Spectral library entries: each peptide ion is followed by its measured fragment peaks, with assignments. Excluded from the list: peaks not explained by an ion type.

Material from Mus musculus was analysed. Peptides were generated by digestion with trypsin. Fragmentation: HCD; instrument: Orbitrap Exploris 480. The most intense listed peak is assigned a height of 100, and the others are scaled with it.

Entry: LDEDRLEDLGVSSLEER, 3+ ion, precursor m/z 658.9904
peak(175.118, 19) <y1>;
peak(201.124, 15) <a2>;
peak(546.286, 15) <y4>;
peak(633.319, 17) <y5>;
peak(720.352, 100) <y6>;
peak(819.423, 12) <y7>;
peak(873.929, 14) <y15(2+)>;
peak(876.442, 19) <y8>;
peak(986.437, 54) <b8>;
peak(1156.551, 46) <b10>
Certainty: 0.99

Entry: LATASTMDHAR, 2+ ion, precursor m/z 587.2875
peak(157.134, 42) <a2>;
peak(185.129, 44) <b2>;
peak(268.167, 15) <b3-H2O>;
peak(286.177, 10) <b3>;
peak(383.217, 47) <y3>;
peak(495.230, 13) <y9(2+)>;
peak(498.238, 14) <y4>;
peak(530.741, 13) <y10(2+)>;
peak(629.286, 17) <y5>;
peak(730.330, 34) <y6>;
peak(817.366, 100) <y7>;
peak(888.405, 42) <y8>;
peak(989.446, 61) <y9>;
peak(1060.500, 19) <y10>
Certainty: 0.99

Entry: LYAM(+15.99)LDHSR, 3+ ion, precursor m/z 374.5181
peak(136.076, 100) <Y immonium>;
peak(175.119, 15) <y1>;
peak(249.160, 18) <a2>;
peak(262.152, 9) <y2>;
peak(355.684, 15) <y6-CH4SO(2+)>;
peak(387.684, 14) <y6(2+)>;
peak(391.199, 46) <y7-CH4SO(2+)>;
peak(399.207, 28) <y3>;
peak(423.199, 15) <y7(2+)>;
peak(514.237, 29) <y4>;
peak(627.321, 42) <y5>;
peak(710.360, 17) <y6-CH4SO>
Certainty: 0.99